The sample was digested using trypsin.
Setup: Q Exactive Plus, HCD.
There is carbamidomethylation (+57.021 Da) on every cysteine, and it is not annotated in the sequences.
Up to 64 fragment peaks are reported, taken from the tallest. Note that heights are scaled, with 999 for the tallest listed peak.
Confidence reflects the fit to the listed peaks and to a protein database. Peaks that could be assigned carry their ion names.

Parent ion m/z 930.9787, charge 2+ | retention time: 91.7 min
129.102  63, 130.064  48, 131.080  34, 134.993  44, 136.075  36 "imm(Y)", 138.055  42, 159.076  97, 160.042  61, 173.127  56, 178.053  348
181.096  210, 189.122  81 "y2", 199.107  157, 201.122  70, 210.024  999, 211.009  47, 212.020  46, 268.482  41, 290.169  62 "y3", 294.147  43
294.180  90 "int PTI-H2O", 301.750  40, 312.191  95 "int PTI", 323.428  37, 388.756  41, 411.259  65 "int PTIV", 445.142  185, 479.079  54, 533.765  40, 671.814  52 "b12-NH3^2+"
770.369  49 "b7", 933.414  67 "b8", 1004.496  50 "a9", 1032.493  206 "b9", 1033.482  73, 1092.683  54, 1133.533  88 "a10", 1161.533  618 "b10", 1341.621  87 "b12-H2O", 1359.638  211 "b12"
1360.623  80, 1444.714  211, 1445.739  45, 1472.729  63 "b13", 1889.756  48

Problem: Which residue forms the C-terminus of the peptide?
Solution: Leucine or isoleucine (L/I).

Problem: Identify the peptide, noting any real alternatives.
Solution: VMDRPGNYVEPTIVTGL
Est. probability: 0.99

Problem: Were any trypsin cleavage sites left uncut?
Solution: No missed sites.

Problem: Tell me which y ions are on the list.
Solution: y2 and y3.

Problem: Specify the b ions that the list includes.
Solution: b7, b8, b9, b10, b12 and b13.

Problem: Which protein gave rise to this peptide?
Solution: Alpha-aminoadipic semialdehyde dehydrogenase (ALDH7A1, P49419), residues 401 to 417.